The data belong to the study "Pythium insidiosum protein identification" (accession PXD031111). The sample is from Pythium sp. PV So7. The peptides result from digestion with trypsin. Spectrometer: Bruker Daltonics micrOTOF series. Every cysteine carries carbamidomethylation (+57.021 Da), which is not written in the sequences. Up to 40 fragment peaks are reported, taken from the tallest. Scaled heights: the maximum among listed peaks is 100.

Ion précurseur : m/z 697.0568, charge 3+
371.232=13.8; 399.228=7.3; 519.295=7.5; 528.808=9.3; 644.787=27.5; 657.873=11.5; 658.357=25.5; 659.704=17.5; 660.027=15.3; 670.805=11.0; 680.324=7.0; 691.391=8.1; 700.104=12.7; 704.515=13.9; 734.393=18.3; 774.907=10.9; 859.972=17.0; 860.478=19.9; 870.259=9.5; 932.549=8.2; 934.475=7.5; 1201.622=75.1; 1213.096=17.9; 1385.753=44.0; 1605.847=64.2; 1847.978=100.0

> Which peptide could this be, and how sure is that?
IKELGYALPAVAEPKGNYR
Confidence: 99%

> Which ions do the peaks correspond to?
371.232 (b3); 528.808 (b10(2+)); 657.873 (y12(2+)); 691.391 (p-17(3+)); 734.393 (y6); 774.907 (y14(2+)); 859.972 (y16(2+)); 860.478 (y16(2+) isotope); 934.475 (y8); 1201.622 (y11); 1385.753 (y13); 1605.847 (y15); 1847.978 (y17)